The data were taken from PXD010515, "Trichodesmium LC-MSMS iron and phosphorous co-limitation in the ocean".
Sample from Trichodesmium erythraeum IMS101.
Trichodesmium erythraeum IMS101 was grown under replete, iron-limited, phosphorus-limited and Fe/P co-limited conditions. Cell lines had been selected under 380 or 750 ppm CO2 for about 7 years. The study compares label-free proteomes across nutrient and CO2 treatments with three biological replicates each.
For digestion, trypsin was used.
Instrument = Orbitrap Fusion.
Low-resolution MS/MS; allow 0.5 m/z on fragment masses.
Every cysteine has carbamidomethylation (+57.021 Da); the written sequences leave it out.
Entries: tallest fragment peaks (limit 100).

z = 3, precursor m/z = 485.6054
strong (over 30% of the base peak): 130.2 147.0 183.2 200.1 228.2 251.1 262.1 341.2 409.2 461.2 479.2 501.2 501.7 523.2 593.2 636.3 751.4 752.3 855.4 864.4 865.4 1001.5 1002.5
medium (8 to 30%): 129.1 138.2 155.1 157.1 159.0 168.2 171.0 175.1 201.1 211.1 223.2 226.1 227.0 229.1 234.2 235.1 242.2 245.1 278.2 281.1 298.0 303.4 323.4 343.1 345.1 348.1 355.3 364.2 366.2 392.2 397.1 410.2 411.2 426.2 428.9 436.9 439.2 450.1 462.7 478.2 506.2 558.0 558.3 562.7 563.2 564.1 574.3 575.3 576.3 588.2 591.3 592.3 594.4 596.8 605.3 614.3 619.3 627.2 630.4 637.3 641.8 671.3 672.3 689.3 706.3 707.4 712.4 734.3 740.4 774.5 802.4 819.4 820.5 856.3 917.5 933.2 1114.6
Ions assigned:
y1 +K	147.0
y2 +D	262.1
y3 +F	409.2
y4 +N	523.2
y5 +I	636.3
y6 +D	751.4
y7 +L	864.4
y8 +H	1001.5
y8^2+	501.2
y9 +L	1114.6
y9^2+	558.0
y10^2+ +L	614.3
y11^2+ +N	671.3
b2 +IN	228.2
b3 +L	341.2
b5 +LH	591.3
b7 +LD	819.4
y1-H2O	129.1
y2-NH3	245.1
y4-NH3	506.2
y5-NH3	619.3
b2-NH3	211.1
b5-NH3	574.3
a2	200.1
y5 M+1	637.3
b7 M+1	820.5
y7 M+1	865.4
y8 M+1	1002.5
Top candidate: INLLHLDINFDK
How sure: confident
Share of listed intensity explained: 43%; Bond coverage: 11 of 11; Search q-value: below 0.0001; Taxon: Trichodesmium erythraeum; Order not fixed by the main ion series: none